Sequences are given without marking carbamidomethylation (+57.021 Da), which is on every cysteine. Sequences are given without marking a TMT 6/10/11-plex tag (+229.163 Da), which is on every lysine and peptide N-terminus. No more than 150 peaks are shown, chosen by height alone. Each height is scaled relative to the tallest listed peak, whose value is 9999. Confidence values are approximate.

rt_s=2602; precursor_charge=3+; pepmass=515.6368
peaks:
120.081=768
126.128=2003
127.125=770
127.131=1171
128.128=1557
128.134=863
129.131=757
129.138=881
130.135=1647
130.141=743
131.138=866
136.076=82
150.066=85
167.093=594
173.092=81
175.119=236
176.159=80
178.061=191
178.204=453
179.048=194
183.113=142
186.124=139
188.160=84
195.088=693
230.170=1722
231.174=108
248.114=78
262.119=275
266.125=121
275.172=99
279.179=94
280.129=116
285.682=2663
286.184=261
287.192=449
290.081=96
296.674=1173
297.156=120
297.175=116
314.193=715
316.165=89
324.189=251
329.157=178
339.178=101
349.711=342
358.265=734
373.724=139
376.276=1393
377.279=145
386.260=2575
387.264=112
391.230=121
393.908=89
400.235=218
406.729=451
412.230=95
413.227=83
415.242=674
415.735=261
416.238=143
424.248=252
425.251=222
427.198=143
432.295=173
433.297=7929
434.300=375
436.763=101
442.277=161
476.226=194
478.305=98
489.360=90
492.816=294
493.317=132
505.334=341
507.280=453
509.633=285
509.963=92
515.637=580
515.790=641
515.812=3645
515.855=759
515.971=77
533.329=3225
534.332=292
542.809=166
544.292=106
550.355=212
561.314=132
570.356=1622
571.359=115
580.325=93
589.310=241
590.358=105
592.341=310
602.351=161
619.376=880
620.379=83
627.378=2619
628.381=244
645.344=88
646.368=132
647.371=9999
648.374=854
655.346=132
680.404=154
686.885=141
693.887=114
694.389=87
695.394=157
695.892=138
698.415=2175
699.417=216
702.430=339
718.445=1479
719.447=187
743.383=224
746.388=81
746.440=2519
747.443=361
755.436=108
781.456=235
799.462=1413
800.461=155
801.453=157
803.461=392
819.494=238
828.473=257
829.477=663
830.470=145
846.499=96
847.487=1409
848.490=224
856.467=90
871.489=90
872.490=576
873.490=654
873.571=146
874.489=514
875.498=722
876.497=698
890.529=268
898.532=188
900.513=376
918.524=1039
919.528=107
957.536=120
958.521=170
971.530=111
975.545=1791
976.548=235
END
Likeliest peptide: GVFNVTAGHGK, very high, 99%
Mods: only the fixed ones | Elemental formula: C64[13C]8H115N17[15N]2O18 | Theoretical neutral mass: 1543.8877 Da | Intensity explained: 77% | Bond coverage: 10 of 10 | Protein match: Dihydropyrimidinase (Dpys, Q9EQF5) | Residues: 451-461 | Specificity: one end was not made by the enzyme | Stretches of unproven order: none
Ion assignments: 120.081: F immonium; 126.128: reporter; 127.125: reporter; 127.131: reporter; 128.128: reporter; 128.134: reporter; 129.131: reporter; 129.138: reporter; 130.135: reporter; 130.141: reporter; 131.138: reporter; 167.093: int GH-CO; 173.092: int TA; 195.088: int GH; 230.170: cleaved tag; 231.174: cleaved tag M+1; 262.119: int FN; 266.125: int AGH; 285.682: y3^2; 286.184: y3^2 M+1; 287.192: b1; 314.193: y4^2; 349.711: y5^2; 358.265: a2; 376.276: y1; 377.279: y1 M+1; 386.260: b2; 387.264: b2 M+1; 391.230: y6-H2O^2; 400.235: y6^2; 433.297: y2; 434.300: y2 M+1; 505.334: a3; 509.633: precursor-H2O^3; 509.963: precursor-H2O^3 M+1; 515.637: precursor^3; 533.329: b3; 534.332: b3 M+1; 570.356: y3; 571.359: y3 M+1; 580.325: y9^2; 619.376: a4; 620.379: a4 M+1; 627.378: y4; 628.381: y4 M+1; 647.371: b4; 648.374: b4 M+1; 698.415: y5; 699.417: y5 M+1; 718.445: a5; 719.447: a5 M+1; 746.440: b5; 747.443: b5 M+1; 781.456: y6-H2O; 799.462: y6; 800.461: y6 M+1; 819.494: a6; 829.477: b6-H2O; 847.487: b6; 848.490: b6 M+1; 890.529: a7; 898.532: y7; 900.513: b7-H2O; 918.524: b7; 919.528: b7 M+1; 957.536: b8-H2O; 958.521: b8-NH3; 975.545: b8; 976.548: b8 M+1

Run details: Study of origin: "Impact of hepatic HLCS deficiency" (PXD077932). Source species: Mus musculus. Recorded for this sample: run type: fraction series; material: liver; genotype: Hlcs floxed; time: 24 h fasted; tmt mix: eGFP-injected control and iCre-injected Hlcs liver knockout; fraction: 11. The sample was digested using trypsin. Run on Orbitrap Fusion Lumos, fragmented with HCD.